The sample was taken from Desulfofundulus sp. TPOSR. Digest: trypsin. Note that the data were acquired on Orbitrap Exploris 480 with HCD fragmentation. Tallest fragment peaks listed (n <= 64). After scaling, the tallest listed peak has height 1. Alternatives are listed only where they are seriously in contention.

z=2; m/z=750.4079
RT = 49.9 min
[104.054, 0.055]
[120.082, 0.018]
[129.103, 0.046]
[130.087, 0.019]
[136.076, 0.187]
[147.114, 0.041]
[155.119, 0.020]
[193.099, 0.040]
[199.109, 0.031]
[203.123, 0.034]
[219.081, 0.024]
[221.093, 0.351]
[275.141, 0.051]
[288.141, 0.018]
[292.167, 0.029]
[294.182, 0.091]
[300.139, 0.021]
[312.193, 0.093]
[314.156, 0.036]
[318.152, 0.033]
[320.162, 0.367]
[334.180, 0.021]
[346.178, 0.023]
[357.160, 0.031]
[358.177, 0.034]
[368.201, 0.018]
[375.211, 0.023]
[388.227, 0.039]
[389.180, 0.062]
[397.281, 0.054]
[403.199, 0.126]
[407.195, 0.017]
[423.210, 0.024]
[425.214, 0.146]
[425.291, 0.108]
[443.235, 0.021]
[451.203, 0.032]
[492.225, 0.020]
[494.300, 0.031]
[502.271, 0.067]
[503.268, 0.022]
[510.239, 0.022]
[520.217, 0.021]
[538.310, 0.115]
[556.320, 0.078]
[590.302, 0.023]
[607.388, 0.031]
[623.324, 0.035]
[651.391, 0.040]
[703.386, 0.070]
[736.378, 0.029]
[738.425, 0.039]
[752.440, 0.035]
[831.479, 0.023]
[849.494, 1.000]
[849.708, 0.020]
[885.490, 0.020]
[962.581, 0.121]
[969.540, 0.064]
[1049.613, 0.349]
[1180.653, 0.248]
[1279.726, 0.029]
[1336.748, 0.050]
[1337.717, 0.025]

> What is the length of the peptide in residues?
A total of 13 residues.

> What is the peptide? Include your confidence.
YGVMSIPTLIMFK [very high]

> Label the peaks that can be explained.
849.49: y7
320.16: b3
221.09: b2
1049.61: y9
1180.65: y10
136.08: immonium Y
962.58: y8
538.31: y4
312.19: int. IPT
294.18: y2
556.32: int. PTLIM
703.39: int. PTLIMF
104.05: immonium M
1336.75: y12
129.10: y1-H2O
147.11: y1
193.10: a2
651.39: y5
752.44: y6
318.15: int. VMS
451.20: b4
199.11: int. PT
1279.73: y11
292.17: a3
423.21: a4
219.08: int. MS
831.48: y7-H2O
300.14: int. VMS-H2O
130.09: y1-NH3
288.14: int. GVM
120.08: immonium F

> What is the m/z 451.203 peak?
m/z 451.203: b4, the first 4 residues (YGVM), charge 1+.

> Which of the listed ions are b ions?
b2, b3 and b4.

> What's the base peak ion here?
That peak, m/z 849.494, is y7: the last 7 residues (PTLIMFK), charge 1+.

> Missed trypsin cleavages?
None were missed.